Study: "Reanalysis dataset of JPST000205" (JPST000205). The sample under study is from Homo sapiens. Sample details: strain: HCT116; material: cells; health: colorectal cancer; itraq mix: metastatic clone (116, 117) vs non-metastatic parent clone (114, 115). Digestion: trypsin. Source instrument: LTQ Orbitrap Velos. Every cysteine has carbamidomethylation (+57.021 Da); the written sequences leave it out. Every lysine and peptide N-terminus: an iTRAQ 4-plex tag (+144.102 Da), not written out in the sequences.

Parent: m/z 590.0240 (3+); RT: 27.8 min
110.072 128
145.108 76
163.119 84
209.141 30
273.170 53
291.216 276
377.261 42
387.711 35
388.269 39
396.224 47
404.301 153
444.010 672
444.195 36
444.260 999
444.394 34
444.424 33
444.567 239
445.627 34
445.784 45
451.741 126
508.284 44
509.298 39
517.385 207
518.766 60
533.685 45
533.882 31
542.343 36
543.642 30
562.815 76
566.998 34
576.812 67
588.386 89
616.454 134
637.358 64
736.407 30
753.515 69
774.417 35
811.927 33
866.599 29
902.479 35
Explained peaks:
  291.216 y1 +K
  404.301 y2 +L
  517.385 y3 +I
  616.454 y4 +V
  753.515 y5 +H
  377.261 y5^2
  866.599 y6 +L
  273.170 b1 +Q
  509.298 b3 +HV
  637.358 b4 +Q
  774.417 b5 +H
  387.711 b5^2
  902.479 b6 +Q
  451.741 b6^2
  508.284 b7^2 +L
  576.812 b8^2 +H
  110.072 immonium H
  145.108 whole tag
Shortlist:
1) QHVQHQLHVILK: 99%
Mods: only the fixed ones
Elemental formula: C75[13C]6H134N24[15N]2O18
Theoretical neutral mass: 1767.0511 Da
Intensity explained: 37%
Source protein: Centrosomal protein of 55 kDa (CEP55, Q53EZ4)
Taxon: Homo sapiens
Neutral mass: 1767.050 Da